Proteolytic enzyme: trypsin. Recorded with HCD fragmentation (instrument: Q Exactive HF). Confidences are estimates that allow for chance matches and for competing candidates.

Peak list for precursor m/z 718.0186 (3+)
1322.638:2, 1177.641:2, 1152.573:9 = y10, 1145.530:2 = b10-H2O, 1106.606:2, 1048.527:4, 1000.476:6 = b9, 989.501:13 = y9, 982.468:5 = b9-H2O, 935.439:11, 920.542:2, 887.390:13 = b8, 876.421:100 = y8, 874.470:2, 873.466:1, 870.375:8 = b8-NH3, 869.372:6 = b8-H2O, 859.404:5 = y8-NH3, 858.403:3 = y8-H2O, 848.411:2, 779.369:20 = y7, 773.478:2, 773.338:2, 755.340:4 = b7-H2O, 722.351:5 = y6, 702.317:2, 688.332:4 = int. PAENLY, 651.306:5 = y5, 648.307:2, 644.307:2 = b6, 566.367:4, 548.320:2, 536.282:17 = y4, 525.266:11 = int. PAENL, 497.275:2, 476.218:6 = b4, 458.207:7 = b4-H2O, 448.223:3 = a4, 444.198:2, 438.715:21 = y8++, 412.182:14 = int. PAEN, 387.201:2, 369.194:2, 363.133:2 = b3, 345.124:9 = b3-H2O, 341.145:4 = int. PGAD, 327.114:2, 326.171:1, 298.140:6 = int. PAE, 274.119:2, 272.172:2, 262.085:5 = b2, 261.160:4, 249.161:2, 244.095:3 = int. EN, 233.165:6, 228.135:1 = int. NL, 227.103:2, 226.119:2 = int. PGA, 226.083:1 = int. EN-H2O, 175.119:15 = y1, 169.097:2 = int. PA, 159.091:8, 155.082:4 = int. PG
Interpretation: C[Carbamidomethyl]TTIPAENLYLPGADFVDR
Probability correct: 99%
Monoisotopic mass: 2151.0307 Da | Mass error: +1.5 ppm | Share of listed intensity explained: 82% | Bond coverage: 13 of 18 | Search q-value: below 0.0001 | Observed mass: 2151.034 Da | Residues whose order the peaks leave open: C1-T2, P5-A6, E7-N8, F16-D18